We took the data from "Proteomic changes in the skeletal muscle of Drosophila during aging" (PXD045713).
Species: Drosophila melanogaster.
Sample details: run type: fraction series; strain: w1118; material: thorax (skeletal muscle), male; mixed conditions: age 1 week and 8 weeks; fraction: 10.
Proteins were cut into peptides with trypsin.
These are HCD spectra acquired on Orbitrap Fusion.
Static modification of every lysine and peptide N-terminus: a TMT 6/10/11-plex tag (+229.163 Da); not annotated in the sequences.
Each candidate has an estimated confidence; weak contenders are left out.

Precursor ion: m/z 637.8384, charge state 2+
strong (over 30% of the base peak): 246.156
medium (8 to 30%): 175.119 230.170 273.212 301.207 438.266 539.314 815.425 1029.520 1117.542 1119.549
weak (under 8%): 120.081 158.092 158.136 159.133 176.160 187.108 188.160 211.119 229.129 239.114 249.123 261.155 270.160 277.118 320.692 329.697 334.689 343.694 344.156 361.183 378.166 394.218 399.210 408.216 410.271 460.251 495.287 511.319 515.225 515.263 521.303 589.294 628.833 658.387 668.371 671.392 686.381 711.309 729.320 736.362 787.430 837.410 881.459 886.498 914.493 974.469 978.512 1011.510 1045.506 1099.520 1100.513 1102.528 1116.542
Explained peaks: 120.081 [Imm-F], 158.092 [y1-NH3], 175.119 [y1], 211.119 [int HT-CO], 229.129 [y2-NH3], 230.170 [intact tag], 239.114 [int HT], 246.156 [y2], 249.123 [int TF], 273.212 [a1], 277.118 [int FE], 301.207 [b1], 334.689 [b4-H2O^2], 343.694 [b4^2], 344.156 [y3-NH3], 361.183 [y3], 378.166 [int TFE], 399.210 [b5-H2O^2], 408.216 [b5^2], 410.271 [a2], 438.266 [b2], 460.251 [y4], 511.319 [a3], 515.225 [int HTFE], 515.263 [b7^2], 521.303 [b3-H2O], 539.314 [b3], 589.294 [y5], 628.833 [prec-H2O^2], 658.387 [a4], 668.371 [b4-H2O], 686.381 [b4], 736.362 [y6], 787.430 [a5], 815.425 [b5], 837.410 [y7], 886.498 [a6], 914.493 [b6], 974.469 [y8], 1011.510 [b7-H2O], 1029.520 [b7]
Sequences that fit:
* AHTFEVDAR (very high, 99%)
Modified residues: only the fixed ones
Cleavages seen: 8 of 8
From protein: Jitterbug, isoform N (jbug, A0A0B4KFF9)
Protein's organism: Drosophila melanogaster
Measured neutral mass: 1273.662 Da